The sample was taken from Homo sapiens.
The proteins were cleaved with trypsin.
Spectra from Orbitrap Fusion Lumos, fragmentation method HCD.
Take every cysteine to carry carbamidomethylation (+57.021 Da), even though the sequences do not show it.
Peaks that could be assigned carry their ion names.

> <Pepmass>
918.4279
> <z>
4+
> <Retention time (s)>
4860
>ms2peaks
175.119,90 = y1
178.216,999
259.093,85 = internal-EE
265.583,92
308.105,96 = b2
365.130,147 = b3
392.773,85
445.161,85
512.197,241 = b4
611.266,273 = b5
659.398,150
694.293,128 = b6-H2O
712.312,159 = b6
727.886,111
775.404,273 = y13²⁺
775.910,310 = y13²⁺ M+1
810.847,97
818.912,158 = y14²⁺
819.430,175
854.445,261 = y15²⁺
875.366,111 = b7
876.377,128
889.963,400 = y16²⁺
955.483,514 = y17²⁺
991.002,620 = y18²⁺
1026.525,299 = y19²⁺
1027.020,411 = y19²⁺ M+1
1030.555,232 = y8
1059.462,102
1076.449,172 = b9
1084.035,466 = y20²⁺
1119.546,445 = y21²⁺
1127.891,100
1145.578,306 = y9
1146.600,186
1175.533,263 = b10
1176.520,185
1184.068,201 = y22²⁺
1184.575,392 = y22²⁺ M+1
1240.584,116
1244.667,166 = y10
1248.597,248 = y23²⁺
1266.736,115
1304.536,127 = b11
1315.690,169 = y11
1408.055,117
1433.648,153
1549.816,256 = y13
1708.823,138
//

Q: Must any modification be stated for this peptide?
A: The answer is yes: a diglycine remnant of ubiquitin on K32.

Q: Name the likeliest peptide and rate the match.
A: CFGFVTYSNVEEADAAMAASPHAVDGNTVELK[+114.0429]R [99%]